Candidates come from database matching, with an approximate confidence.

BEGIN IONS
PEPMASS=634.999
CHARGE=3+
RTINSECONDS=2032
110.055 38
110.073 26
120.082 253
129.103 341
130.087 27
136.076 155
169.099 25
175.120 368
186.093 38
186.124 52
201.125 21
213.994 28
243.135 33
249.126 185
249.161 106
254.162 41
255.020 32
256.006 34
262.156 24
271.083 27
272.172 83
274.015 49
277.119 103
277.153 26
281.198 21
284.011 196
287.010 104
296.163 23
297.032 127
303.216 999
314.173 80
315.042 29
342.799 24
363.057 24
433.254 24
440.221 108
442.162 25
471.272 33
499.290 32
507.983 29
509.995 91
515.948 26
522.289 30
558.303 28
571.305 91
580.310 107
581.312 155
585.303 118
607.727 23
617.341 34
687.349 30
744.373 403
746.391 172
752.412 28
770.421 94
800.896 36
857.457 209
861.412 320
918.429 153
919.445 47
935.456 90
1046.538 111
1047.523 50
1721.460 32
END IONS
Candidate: FEARIEDGKLYYDKR
Estimated confidence: 99%
Runners-up: none
Modifications: none; Formula: C86H131N23O26; Calculated mass: 1901.9636 Da; Explained intensity: 63%; Bond coverage: 10 of 14; From protein: Sin3 histone deacetylase corepressor complex component SDS3 (SUDS3, Q9H7L9); Taxon: Homo sapiens; Neutral mass: 1901.975 Da; Stretches of unproven order: F1-E2, A3-I5, Y12-D13
Fragment assignments: 175.120 [y1], 303.216 [y2], 581.312 [y4], 744.373 [y5], 857.457 [y6], 277.119 [b2], 617.341 [b5], 746.391 [b6], 861.412 [b7], 918.429 [b8], 1046.538 [b9], 580.310 [b10^2+], 800.896 [b13^2+], 571.305 [b10-H2O^2+], 249.126 [a2], 186.124 [GK internal], 243.135 [IE internal], 440.221 [LYY internal], 442.162 [YYD internal], 120.082 [Imm-F], 136.076 [Imm-Y]

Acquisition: The origin of the sample is Homo sapiens. enzyme=trypsin. Precursors were fragmented using HCD.